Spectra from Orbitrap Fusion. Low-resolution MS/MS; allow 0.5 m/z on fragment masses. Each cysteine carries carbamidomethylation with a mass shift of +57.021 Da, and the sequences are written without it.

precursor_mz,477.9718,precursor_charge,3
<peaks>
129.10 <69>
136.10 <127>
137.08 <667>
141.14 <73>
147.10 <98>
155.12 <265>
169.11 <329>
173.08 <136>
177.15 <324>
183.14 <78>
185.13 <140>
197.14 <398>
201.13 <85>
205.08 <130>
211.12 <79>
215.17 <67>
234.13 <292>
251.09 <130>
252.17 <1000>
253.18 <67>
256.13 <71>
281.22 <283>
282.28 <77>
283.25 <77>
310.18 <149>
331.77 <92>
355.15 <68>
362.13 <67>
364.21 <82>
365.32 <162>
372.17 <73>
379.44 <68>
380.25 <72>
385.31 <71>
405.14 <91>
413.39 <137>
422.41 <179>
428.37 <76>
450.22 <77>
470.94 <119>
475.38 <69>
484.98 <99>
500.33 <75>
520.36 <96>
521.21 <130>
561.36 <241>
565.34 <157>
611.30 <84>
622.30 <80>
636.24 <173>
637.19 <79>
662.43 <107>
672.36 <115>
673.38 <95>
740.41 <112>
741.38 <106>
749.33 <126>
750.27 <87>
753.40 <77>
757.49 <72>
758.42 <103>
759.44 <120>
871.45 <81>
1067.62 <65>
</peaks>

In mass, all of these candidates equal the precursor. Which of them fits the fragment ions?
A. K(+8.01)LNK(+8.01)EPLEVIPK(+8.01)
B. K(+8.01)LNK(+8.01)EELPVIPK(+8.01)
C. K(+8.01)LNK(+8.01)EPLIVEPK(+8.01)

Candidate B.

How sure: very high
What each peak is: y1-H2O = 137.08, y1 = 155.12, y2-H2O = 234.13, y2 = 252.17, y5++ = 281.22, b3 = 364.21, y3 = 365.32, b8++ = 484.98, b4 = 500.33, y5 = 561.36, b5-H2O = 611.30, b6-H2O = 740.41, b6 = 758.42, b7 = 871.45, b9 = 1067.62